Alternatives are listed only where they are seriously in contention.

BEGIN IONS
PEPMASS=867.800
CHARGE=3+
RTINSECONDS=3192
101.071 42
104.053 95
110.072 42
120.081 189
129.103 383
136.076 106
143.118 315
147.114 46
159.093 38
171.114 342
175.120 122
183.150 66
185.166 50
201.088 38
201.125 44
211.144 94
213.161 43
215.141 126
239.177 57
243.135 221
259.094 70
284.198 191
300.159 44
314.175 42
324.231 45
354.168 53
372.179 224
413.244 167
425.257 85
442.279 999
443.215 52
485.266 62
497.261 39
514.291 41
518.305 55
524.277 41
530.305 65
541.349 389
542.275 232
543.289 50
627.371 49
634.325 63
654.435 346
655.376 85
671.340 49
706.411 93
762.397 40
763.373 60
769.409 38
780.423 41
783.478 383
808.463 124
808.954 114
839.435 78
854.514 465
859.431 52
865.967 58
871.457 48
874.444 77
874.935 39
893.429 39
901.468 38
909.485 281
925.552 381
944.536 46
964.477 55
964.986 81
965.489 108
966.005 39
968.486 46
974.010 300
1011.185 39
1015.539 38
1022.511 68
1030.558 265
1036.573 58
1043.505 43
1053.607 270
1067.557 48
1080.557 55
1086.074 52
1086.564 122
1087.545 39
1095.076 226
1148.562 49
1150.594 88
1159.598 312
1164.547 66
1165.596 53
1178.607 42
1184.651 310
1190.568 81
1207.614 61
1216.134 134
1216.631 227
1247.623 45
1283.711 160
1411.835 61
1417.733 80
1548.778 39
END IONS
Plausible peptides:
#1 AVIEELESDGFKVMQAAELVPGLR (confidence 99%)
Calculated monoisotopic mass: 2600.3520 Da | Share of listed intensity explained: 80% | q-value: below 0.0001 | Protein match: DUF1009 domain-containing protein (DVU_2365, Q729I5) | Residues: 106-129 | Taxon: Nitratidesulfovibrio vulgaris | Neutral mass: 2600.378 Da | Order taken from the database: A1-V2, P21-L23
Marked peaks: 101.071 -> imm Q | 104.053 -> imm M | 120.081 -> imm F | 143.118 -> a2 | 171.114 -> b2 | 175.120 -> y1 | 185.166 -> internal VI-CO | 201.088 -> internal AE | 213.161 -> internal VI | 215.141 -> internal IE-CO | 243.135 -> internal IE | 259.094 -> internal EE | 284.198 -> b3 | 314.175 -> internal AEL | 354.168 -> internal IEE-H2O | 372.179 -> internal IEE | 413.244 -> b4 | 425.257 -> y4-NH3 | 442.279 -> y4 | 485.266 -> internal IEEL | 514.291 -> a5 | 518.305 -> y10-H2O++ | 524.277 -> b5-H2O | 541.349 -> y5 | 542.275 -> b5 | 654.435 -> y6 | 655.376 -> b6 | 706.411 -> y13++ | 783.478 -> y7 | 808.463 -> y15++ | 854.514 -> y8 | 865.967 -> y16++ | 871.457 -> b8 | 874.444 -> b16++ | 909.485 -> y17++ | 925.552 -> y9 | 964.986 -> y18-H2O++ | 965.489 -> y18-NH3++ | 974.010 -> y18++ | 1022.511 -> b19-NH3++ | 1030.558 -> y19++ | 1036.573 -> y10-NH3 | 1043.505 -> b10 | 1053.607 -> y10 | 1080.557 -> b20++ | 1086.074 -> y20-H2O++ | 1086.564 -> y20-NH3++ | 1095.076 -> y20++ | 1150.594 -> y21-H2O++ | 1159.598 -> y21++ | 1184.651 -> y11 | 1190.568 -> b11 | 1207.614 -> y22-NH3++ | 1216.134 -> y22++ | 1216.631 -> y22++ isotope | 1283.711 -> y12 | 1411.835 -> y13 | 1417.733 -> b13 | 1548.778 -> b14

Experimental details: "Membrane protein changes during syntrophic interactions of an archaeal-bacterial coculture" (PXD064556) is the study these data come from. Organisms in this study: Nitratidesulfovibrio vulgaris str. Hildenborough and Methanococcus maripaludis S2. Sample conditions: material: whole cells; medium: CCMA medium, anaerobic, 37 °C; time: stationary phase. Proteins were cut into peptides with trypsin. The instrument in this experiment was Orbitrap Exploris 480; ions were fragmented by HCD.